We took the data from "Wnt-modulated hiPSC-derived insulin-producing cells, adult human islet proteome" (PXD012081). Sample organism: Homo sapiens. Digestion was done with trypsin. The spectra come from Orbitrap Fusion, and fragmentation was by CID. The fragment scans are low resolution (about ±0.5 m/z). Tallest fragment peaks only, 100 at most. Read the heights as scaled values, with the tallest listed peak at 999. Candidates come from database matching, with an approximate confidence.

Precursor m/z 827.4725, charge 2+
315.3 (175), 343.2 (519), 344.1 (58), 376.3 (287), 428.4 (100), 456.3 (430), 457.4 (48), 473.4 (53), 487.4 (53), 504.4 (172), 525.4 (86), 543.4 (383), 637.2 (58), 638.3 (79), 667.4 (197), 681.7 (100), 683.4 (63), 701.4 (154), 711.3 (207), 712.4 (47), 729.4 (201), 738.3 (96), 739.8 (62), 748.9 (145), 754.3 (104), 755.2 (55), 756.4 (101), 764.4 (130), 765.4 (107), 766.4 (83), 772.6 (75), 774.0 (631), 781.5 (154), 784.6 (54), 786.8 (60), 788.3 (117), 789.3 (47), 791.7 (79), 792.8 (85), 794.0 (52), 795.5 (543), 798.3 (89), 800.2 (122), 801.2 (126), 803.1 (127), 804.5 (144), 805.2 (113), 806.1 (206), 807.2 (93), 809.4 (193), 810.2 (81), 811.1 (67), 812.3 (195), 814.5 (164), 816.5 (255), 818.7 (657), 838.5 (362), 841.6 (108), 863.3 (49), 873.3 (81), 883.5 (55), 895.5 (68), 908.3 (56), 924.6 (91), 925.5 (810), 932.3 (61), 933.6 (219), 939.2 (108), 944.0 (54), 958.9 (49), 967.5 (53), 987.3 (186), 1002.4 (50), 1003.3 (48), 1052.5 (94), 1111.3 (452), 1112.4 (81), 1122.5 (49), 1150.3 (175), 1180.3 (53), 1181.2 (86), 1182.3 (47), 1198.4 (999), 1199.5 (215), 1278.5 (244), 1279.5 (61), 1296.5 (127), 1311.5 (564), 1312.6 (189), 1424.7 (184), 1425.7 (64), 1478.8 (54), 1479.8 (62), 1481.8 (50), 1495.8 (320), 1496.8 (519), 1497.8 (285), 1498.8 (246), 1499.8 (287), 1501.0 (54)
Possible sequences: {"[TMT6plex]-LISWSGNYQK[TMT6plex]": 0.99}
Formula: C71[13C]8H122N16[15N]2O20; Monoisotopic mass: 1652.9292 Da; Cleavages seen: 9 of 9; Protein: Echinoderm microtubule-associated protein-like 1 (EML1, O00423); Residues: 484-493; Precursor neutral mass: 1652.930 Da; Order taken from the database: none
Peaks accounted for:
y6+	925.5
precursor-H2O++	818.7
y9+	1311.5
b1+	343.2
b2+	456.3
b3+	543.4
y5+	838.5
y1+	376.3
b5+	816.5
b4+	729.4
y3+	667.4
y9+ M+1	1312.6
a1+	315.3
y2+	504.4
y4+	781.5
a4+	701.4
y4-NH3+	764.4
a2+	428.4
b3-H2O+	525.4
b6+	873.3
y2-NH3+	487.4
b2+ M+1	457.4